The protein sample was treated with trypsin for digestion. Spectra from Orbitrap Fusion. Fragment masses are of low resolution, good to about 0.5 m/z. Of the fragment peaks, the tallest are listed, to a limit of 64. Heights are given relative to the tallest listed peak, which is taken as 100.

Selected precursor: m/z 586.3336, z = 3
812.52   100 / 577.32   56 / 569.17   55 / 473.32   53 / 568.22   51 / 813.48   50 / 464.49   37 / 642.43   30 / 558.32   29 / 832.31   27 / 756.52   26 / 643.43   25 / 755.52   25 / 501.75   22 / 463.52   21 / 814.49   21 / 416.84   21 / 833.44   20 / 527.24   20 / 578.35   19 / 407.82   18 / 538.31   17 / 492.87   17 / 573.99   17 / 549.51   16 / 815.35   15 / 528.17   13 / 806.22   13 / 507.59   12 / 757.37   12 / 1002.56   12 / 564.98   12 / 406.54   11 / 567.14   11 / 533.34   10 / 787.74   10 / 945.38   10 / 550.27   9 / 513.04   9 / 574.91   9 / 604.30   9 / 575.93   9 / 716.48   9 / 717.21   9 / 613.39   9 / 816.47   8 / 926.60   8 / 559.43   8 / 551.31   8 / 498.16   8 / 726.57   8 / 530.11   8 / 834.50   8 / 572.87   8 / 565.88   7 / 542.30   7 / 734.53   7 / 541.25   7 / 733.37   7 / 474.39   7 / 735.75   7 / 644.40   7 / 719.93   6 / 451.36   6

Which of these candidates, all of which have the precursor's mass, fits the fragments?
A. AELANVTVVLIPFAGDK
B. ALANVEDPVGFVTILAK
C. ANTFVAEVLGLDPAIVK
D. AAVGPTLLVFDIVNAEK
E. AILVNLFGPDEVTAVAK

C, peptide ANTFVAEVLGLDPAIVK. Count the b and y ions that match: 1 for A, 2 for B, 15 for C, 1 for D and 4 for E.

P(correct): 99%
Ions assigned: 416.84 -> b8++, 463.52 -> y9++, 464.49 -> b9-H2O++, 473.32 -> b9++, 501.75 -> b10++, 513.04 -> y10++, 527.24 -> y5, 533.34 -> b5, 549.51 -> b11-H2O++, 558.32 -> b11++, 577.32 -> y11++, 604.30 -> b6, 642.43 -> y6, 733.37 -> b7, 755.52 -> y7, 756.52 -> b15++, 806.22 -> b16++, 812.52 -> y8, 813.48 -> y8 isotope, 1002.56 -> b10